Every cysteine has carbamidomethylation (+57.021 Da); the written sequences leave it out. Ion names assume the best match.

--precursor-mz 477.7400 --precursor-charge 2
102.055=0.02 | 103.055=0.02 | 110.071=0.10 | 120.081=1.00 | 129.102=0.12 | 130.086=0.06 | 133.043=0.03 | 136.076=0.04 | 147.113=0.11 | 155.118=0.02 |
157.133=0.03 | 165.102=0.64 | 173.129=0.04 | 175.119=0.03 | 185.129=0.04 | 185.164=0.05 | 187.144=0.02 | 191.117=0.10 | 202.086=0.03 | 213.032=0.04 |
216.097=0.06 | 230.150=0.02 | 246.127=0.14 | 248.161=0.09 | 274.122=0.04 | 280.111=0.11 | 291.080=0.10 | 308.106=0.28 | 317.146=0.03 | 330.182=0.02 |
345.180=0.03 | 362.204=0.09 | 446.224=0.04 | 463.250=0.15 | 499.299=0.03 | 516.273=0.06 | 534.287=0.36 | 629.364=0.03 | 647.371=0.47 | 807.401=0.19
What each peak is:
147.113: y1+ +K
248.161: y2+ +T
362.204: y3+ +N
463.250: y4+ +T
534.287: y5+ +A
647.371: y6+ +I
807.401: y7+ +C
308.106: b2+ +FC
129.102: y1-H2O+
130.086: y1-NH3+
230.150: y2-H2O+
345.180: y3-NH3+
446.224: y4-NH3+
516.273: y5-H2O+
629.364: y6-H2O+
280.111: a2+
157.133: int IA-CO
185.129: int IA
216.097: int TN
246.127: int CI-CO
274.122: int CI
317.146: int TNT
120.081: imm. F
133.043: imm. C(cam)
Putative peptide: FCIATNTK (confidence 99%)
Modified residues: only the fixed ones
Chemical formula: C41H67N11O13S
Calculated mass: 953.4641 Da
Share of listed intensity explained: 73%
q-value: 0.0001
Source protein: Large ribosomal subunit protein eL6 (rpl6, Q567N5)
Position in protein: 170-177
Protein's organism: Danio rerio
Residues whose order the peaks leave open: none

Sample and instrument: Sample species: Danio rerio. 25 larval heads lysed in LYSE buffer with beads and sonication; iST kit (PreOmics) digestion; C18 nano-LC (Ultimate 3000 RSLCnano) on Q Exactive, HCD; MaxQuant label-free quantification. Recorded for this sample: material: larval heads. Digestion: trypsin. The peptides were measured on Q Exactive. Fragment m/z values are singly charged equivalents where a charge could be assigned, and as recorded otherwise.